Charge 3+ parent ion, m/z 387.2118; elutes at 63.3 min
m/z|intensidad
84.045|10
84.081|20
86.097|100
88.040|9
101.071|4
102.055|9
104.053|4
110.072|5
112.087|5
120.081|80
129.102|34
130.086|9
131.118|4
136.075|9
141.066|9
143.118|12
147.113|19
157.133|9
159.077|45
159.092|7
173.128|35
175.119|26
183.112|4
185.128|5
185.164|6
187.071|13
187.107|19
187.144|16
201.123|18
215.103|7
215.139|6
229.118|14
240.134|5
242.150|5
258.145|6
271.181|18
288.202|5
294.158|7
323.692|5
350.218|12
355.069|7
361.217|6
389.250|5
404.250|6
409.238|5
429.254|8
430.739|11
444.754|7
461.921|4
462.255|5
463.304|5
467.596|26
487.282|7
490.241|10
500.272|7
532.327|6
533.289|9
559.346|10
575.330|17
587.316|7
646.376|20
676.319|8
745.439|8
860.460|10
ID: DALDVLEKEK (very high, 99%)
Modified residues: none | Calculated mass: 1158.6132 Da | Mass error: +0.3 ppm | Bonds covered: 7 of 9
Labelled peaks: 84.045 -> Imm-E-H2O | 84.081 -> Imm-K-NH3 | 86.097 -> Imm-L/I | 88.040 -> a1 | 102.055 -> Imm-E | 129.102 -> y1-H2O | 130.086 -> y1-NH3 | 147.113 -> y1 | 159.077 -> a2 | 187.071 -> b2 | 258.145 -> y2-H2O | 323.692 -> y5++ | 404.250 -> y3 | 430.739 -> y7++ | 487.282 -> y8++ | 500.272 -> int(LEKE) | 533.289 -> y4 | 646.376 -> y5 | 745.439 -> y6

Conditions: Digestion enzyme: trypsin.